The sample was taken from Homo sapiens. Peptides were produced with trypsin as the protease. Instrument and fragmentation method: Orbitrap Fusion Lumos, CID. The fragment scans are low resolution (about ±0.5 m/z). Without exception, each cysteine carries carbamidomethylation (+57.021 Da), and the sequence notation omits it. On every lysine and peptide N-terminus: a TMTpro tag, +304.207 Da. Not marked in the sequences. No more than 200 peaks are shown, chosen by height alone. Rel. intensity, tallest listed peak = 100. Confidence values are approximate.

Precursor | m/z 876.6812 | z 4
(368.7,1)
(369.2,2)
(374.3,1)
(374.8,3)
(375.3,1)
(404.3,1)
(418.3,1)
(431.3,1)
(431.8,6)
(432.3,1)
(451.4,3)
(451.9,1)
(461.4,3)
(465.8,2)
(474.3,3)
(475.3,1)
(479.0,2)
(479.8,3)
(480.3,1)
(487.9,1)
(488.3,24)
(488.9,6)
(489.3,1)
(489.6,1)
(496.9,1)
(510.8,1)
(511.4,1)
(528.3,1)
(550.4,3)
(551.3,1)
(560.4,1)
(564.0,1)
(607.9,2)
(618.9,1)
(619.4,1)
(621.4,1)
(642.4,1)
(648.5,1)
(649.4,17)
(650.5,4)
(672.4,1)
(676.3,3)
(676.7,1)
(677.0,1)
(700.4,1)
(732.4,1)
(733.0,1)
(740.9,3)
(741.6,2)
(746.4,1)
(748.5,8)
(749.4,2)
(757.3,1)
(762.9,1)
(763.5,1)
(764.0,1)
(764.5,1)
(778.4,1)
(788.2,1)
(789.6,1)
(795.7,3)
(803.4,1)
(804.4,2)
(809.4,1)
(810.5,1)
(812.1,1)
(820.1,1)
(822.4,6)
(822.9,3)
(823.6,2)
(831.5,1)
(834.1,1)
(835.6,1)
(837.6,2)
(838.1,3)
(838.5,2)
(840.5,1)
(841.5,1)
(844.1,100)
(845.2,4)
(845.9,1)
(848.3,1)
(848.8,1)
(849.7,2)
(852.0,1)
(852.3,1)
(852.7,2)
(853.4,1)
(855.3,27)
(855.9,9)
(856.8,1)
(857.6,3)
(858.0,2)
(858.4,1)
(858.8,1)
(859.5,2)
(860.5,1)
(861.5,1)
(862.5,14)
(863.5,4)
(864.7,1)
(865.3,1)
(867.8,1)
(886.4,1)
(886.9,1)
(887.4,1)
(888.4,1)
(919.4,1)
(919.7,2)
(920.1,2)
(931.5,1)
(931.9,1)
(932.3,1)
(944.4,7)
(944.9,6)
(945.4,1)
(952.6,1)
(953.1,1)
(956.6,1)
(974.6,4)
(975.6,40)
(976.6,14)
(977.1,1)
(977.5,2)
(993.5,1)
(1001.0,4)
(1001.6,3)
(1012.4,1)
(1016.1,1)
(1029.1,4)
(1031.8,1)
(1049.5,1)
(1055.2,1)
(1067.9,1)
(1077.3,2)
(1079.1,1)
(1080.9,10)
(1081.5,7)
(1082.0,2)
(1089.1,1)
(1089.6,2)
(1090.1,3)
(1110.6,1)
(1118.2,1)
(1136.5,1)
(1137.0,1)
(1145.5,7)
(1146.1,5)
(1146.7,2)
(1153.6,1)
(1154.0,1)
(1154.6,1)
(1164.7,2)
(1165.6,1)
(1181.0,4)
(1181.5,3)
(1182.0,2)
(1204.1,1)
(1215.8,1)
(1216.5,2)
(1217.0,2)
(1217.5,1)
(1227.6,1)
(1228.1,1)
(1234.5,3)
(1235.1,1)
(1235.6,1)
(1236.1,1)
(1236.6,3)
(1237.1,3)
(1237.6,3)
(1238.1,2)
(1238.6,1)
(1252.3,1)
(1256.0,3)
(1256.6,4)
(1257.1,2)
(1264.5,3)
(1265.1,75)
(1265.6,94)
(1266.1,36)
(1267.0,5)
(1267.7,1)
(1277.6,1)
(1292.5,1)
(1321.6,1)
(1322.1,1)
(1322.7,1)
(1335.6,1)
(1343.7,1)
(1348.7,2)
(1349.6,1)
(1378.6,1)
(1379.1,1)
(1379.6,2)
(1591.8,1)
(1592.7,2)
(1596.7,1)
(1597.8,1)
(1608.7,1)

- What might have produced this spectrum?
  {"STGVVNIPAAECLDEYEDDEAGQKER": "almost certain"}

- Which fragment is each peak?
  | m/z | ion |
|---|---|
| 844.1 | y19+++ |
| 1265.6 | y19++ |
| 975.6 | b7 |
| 488.3 | b7++ |
| 649.4 | b4 |
| 862.5 | b6 |
| 976.6 | b7 iso1 |
| 1080.9 | y15++ |
| 748.5 | b5 |
| 944.4 | y13++ |
| 1145.5 | y16++ |
| 822.4 | y11++ |
| 1001.0 | y14++ |
| 974.6 | y6-H2O |
| 1181.0 | y17++ |
| 863.5 | b6 iso1 |
| 650.5 | b4 iso1 |
| 550.4 | b3 |
| 1236.6 | y8 |
| 740.9 | y10++ |
| 461.4 | y5++ |
| 749.4 | b5 iso1 |
| 551.3 | b3 iso1 |

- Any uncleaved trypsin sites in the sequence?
  1, after K24.